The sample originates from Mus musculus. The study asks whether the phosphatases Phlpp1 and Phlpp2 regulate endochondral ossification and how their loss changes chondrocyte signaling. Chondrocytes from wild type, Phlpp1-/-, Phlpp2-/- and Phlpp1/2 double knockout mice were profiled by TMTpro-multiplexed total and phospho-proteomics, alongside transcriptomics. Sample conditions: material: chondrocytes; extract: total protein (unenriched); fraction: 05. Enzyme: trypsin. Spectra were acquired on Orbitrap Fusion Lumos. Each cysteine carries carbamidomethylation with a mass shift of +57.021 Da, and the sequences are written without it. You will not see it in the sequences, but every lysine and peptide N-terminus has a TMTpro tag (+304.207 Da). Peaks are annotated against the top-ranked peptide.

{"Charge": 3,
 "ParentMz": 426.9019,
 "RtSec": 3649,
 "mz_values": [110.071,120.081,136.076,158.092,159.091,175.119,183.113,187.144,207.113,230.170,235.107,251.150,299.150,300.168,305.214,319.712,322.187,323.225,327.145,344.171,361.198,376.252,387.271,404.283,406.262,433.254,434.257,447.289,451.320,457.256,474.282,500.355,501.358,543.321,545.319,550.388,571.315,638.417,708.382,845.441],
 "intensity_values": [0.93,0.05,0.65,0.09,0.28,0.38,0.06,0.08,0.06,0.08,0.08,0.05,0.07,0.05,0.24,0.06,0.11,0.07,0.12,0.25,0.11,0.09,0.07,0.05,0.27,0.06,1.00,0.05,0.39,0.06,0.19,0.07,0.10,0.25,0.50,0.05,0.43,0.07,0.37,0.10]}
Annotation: 175.119 is y1+ | 361.198 is y2+ | 474.282 is y3+ | 545.319 is y4+ | 708.382 is y5+ | 845.441 is y6+ | 434.257 is b1+ | 571.315 is b2+ | 158.092 is y1-NH3+ | 344.171 is y2-NH3+ | 457.256 is y3-NH3+ | 406.262 is a1+ | 543.321 is a2+ | 207.113 is int. YA-CO | 235.107 is int. YA | 300.168 is int. LW | 110.071 is imm(H) | 136.076 is imm(Y) | 159.091 is imm(W) | 305.214 is intact tag
Best match: EHYALWR
Probability correct: 99%
Chemical formula: C54[13C]7H88N14[15N]2O14
Monoisotopic mass: 1277.6841 Da
Cleavages seen: 6 of 6
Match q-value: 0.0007
Protein match: Alpha-1,3-mannosyl-glycoprotein 2-beta-N-acetylglucosaminyltransferase (Mgat1, P27808)
Location: 77-83
Taxon: Mus musculus
Precursor neutral mass: 1277.684 Da